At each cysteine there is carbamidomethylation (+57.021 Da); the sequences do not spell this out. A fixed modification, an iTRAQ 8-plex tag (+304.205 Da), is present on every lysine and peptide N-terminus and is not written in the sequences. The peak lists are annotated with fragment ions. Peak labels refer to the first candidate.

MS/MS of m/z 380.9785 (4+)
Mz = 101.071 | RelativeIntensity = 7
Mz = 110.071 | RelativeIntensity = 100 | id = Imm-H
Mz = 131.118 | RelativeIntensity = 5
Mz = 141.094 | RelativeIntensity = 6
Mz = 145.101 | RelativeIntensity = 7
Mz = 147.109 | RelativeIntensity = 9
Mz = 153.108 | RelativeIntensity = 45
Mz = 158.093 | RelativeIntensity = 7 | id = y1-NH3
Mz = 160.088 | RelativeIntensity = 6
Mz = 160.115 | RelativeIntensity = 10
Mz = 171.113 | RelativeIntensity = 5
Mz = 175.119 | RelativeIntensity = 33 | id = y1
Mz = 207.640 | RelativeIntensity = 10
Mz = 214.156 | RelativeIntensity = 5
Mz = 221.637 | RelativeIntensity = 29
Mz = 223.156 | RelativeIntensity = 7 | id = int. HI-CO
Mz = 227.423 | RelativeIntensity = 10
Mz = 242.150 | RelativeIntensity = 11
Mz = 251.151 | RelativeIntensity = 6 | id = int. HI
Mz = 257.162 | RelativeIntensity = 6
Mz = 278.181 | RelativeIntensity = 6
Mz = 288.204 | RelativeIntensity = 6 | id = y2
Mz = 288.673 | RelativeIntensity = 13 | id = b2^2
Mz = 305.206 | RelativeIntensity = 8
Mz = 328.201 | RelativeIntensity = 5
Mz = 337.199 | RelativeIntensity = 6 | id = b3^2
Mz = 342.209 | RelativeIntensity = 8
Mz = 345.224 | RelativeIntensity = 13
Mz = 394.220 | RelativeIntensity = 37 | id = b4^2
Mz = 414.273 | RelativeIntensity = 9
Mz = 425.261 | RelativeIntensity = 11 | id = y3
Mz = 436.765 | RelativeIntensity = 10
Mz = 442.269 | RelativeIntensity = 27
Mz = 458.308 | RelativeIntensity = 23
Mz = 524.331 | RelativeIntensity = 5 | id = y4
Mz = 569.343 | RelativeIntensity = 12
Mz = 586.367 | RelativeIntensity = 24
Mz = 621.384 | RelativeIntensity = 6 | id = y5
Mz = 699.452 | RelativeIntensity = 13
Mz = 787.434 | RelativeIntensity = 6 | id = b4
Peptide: RDPNLPVHIR
Conf.: 99%
Mods: only the fixed ones
Chemical formula: C60[13C]7H113N22[15N]O17
Theoretical neutral mass: 1519.8890 Da
Precursor mass error: -2.7 ppm
Matched intensity: 43%
Precursor neutral mass: 1519.885 Da
Order not fixed by the main ion series: R1-D2
Another precursor seems to contribute: HLQLAVR (3+), giving 345.224 -> y3, 458.308 -> y4, 586.367 -> y5, 699.452 -> y6

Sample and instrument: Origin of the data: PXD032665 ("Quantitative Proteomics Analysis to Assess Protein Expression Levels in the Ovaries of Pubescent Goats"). The specimen is from Capra hircus. Sample details: strain: Anhui white goat; material: ovary; itraq mix: prepubertal and pubertal ovaries. Digestion protease: trypsin. Spectrometer: Q Exactive HF.